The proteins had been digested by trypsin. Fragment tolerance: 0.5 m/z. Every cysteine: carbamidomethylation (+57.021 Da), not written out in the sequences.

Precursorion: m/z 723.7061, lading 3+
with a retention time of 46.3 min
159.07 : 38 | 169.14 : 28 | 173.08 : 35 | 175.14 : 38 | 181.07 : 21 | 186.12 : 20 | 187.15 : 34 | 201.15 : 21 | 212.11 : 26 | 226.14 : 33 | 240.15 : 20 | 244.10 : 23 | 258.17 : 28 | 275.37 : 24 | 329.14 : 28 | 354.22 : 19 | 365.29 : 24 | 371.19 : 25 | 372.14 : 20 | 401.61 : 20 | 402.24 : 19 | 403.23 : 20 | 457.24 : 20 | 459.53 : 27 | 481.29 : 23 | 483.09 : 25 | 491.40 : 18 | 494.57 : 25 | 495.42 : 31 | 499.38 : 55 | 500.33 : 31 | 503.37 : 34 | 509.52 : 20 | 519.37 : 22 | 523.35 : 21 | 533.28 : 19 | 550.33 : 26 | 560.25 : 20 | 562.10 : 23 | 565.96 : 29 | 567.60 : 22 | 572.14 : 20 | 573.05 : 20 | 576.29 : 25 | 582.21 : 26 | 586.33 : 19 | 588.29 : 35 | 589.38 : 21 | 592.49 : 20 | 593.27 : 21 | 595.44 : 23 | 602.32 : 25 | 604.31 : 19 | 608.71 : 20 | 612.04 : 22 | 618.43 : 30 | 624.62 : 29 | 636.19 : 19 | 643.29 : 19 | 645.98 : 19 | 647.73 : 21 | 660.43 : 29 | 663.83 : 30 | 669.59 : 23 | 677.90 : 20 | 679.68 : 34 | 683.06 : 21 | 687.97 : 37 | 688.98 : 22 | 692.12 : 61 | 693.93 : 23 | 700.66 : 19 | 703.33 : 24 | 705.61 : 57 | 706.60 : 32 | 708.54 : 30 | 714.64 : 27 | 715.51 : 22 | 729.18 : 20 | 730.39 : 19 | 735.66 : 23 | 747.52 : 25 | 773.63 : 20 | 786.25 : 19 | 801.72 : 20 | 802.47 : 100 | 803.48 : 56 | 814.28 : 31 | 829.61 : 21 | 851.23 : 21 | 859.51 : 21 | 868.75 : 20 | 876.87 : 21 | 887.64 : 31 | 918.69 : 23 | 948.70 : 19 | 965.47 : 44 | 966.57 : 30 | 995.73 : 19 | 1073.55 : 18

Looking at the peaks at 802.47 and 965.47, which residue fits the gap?
Difference 163.00, in line with tyrosine (Y) (residue mass 163.06).

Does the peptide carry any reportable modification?
None to report.

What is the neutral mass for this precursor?
2168.096 Da, calculated as (m/z − 1.00728) × 3.

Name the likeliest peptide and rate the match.
SVTSKVTSSITIYPSDSSGPR
Certainty: secure
Other possibilities: none

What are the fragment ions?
[(159.07, "a2"), (169.14, "b2-H2O"), (175.14, "y1"), (187.15, "b2"), (503.37, "y5 or b5"), (618.43, "y6"), (802.47, "y8"), (803.48, "y8 iso1"), (859.51, "b9-H2O"), (965.47, "y9"), (966.57, "y9 iso1")]